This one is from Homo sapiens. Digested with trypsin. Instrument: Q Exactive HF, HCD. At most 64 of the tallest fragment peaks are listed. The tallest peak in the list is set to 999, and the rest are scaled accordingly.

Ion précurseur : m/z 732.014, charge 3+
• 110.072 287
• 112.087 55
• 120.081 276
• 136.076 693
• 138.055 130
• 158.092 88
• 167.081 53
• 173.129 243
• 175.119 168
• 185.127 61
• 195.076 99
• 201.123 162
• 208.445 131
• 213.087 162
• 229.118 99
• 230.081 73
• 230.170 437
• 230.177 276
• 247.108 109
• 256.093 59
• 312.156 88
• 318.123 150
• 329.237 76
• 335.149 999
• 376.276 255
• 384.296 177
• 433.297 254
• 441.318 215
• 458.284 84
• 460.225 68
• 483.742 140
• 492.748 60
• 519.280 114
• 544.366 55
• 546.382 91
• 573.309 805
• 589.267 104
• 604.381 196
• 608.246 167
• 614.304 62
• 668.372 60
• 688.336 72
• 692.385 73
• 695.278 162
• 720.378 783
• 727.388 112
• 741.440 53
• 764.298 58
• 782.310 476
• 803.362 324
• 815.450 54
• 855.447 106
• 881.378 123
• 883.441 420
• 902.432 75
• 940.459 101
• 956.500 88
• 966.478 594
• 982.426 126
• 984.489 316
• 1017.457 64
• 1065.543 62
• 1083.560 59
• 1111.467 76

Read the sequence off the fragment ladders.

The 3+ precursor ion, m/z 732.014, has neutral mass 2193.020 Da.

Stepping through the y ions from the C-terminus, beginning from water plus a proton (19.018):
y1 175.119: +156.101 = R
y2 335.149: +160.030 = C(+57.02)
y? 608.246: +273.097 = a gap (could be C(+57.02) + L/I, or S + W, in either order)
y? 695.278: +87.032 = S
y? 782.310: +87.032 = S
y? 881.378: +99.068 = V
y? 982.426: +101.048 = T
y? 1111.467: +129.041 = E
Gap from the last y ion to MH+: 1082.56 = an unresolved gap

b ladder as read from the N-terminus, with a proton (1.007) as the base:
b1 329.237: +328.230 = V with the terminal +229.16
b2 458.284: +129.047 = E
b3 573.309: +115.025 = D
b4 720.378: +147.069 = F
b5 883.441: +163.063 = Y
b6 984.489: +101.048 = T
b7 1083.560: +99.071 = V

Result: (+229.16)-VEDFYTVETVSS[273.097 Da]C(+57.02)R, incomplete where a mass is shown.

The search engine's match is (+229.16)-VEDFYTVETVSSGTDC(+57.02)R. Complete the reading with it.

- GTD: calculated 273.096, observed 273.097
Its calculated mass is 2193.010 Da, and the precursor gives 2193.020.

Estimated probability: 99%
Interpreted peaks: 175.119 y1 | 335.149 y2 | 608.246 y5 | 695.278 y6 | 782.310 y7 | 881.378 y8 | 982.426 y9 | 1111.467 y10 | 329.237 b1 | 458.284 b2 | 573.309 b3 | 720.378 b4 | 883.441 b5 | 984.489 b6 | 1083.560 b7 | 158.092 y1-NH3 | 318.123 y2-NH3 | 764.298 y7-H2O | 966.478 b6-H2O | 1065.543 b7-H2O | 692.385 a4 | 855.447 a5 | 173.129 int(TV-CO) | 201.123 int(TV) | 229.118 int(VE) | 112.087 immonium R-NH3 | 120.081 immonium F | 136.076 immonium Y | 230.170 whole tag